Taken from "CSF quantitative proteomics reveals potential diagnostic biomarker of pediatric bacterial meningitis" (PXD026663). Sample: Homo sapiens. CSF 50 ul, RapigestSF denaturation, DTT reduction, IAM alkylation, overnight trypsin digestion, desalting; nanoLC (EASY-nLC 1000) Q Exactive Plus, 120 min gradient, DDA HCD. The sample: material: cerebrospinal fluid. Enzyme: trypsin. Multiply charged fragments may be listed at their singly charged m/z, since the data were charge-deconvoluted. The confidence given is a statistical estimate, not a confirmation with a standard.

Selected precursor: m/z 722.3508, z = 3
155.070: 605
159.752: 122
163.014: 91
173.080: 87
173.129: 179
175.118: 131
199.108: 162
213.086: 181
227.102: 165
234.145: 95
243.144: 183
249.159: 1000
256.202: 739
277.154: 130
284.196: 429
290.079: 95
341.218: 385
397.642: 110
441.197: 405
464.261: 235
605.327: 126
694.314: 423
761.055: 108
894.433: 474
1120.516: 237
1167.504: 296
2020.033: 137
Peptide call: [Carbamidomethyl]-IIGYTPDLDPETVDDAFAR
Probability correct: 0.40
Peak assignments: 175.12 = y1; 464.26 = y4; 694.31 = y6; 894.43 = y8; 1120.52 = y10; 284.20 = b2; 341.22 = b3; 605.33 = b5; 256.20 = a2; 199.11 = internal TP; 213.09 = internal PD; 227.10 = internal PE; 441.20 = internal PDLD